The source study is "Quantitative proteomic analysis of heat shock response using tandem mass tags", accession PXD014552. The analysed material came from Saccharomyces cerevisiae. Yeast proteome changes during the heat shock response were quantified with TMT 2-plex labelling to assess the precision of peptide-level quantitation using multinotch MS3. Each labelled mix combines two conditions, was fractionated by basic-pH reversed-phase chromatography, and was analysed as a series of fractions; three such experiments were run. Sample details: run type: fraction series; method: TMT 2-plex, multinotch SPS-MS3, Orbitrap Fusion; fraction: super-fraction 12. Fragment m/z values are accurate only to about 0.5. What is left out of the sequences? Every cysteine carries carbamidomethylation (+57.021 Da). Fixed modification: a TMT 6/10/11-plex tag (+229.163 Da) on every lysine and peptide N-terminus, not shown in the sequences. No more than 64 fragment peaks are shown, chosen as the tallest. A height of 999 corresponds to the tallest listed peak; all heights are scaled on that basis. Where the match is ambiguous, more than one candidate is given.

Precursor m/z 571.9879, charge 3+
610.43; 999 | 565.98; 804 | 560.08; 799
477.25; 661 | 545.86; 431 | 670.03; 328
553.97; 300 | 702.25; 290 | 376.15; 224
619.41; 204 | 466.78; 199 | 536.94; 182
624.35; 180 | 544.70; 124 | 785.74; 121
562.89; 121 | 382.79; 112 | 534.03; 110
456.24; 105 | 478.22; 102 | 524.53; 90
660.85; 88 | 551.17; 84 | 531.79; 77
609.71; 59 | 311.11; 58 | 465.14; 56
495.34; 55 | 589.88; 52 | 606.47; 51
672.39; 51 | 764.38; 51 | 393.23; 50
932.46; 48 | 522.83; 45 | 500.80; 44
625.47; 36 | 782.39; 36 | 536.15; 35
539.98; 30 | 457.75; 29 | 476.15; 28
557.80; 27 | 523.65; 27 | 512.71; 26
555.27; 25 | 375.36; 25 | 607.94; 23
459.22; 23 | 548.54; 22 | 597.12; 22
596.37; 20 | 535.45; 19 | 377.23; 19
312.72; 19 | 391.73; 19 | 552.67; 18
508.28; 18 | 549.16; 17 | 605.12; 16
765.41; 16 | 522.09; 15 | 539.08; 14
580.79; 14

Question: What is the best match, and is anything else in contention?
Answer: DVDILM(ox)GTFTK (near certain)

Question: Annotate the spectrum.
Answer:
y(1)	376.15
y(2)	477.25
y(3)	624.35
y(5)	782.39
y(6)²⁺	465.14
b(4)	672.39
b(5)²⁺	393.23
b(6)	932.46
b(6)²⁺	466.78
b(7)²⁺	495.34
b(8)²⁺	545.86
b(9)²⁺	619.41
b(10)²⁺	670.03
y(2)-H2O	459.22
y(5)-H2O²⁺	382.79
y(6)-H2O²⁺	456.24
b(8)-H2O²⁺	536.94
b(9)-H2O²⁺	610.43
b(10)-H2O²⁺	660.85
prec-H2O³⁺	565.98
y(1) iso1	377.23
y(2) iso1	478.22
y(3) iso1	625.47